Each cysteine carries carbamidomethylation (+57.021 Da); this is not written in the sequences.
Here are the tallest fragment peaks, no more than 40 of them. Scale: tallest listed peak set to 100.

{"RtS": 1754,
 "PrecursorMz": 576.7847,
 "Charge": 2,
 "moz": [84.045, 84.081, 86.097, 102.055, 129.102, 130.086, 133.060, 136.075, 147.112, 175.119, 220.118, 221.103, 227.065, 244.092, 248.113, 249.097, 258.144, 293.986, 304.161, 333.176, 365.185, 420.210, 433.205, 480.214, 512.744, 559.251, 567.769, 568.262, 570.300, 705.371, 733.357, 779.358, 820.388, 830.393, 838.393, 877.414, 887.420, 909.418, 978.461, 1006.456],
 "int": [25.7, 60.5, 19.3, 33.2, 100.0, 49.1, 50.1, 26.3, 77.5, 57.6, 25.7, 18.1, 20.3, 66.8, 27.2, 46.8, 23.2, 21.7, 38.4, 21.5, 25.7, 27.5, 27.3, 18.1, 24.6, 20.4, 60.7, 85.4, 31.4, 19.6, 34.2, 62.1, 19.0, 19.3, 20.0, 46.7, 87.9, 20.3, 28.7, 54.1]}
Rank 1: SRAPSAYSGEK
Confidence in the match: 99%
Modified residues: none | Chemical formula: C48H77N15O18 | Backbone bonds with an ion: 7 of 10 | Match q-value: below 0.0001 | Stretches of unproven order: S1-R2, P4-A6
Ions assigned: 147.112: y(1), 333.176: y(3), 420.210: y(4), 838.393: y(8), 909.418: y(9), 570.300: b(6), 733.357: b(7), 820.388: b(8), 877.414: b(9), 1006.456: b(10), 129.102: y(1)-H2O, 130.086: y(1)-NH3, 258.144: y(2)-H2O, 705.371: a(7), 978.461: a(10), 84.045: imm(E-H2O), 84.081: imm(K-NH3), 102.055: imm(E), 136.075: imm(Y)

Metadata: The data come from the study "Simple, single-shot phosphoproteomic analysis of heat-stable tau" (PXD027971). The study's record names Macaca mulatta and Rattus norvegicus. Conditions of this sample: material: dorsolateral prefrontal cortex; time: 15.5 years of age; age group: young; extract: heat-stable fraction, total lysate (unenriched). The sample was digested using trypsin. Analysis was carried out on Q Exactive.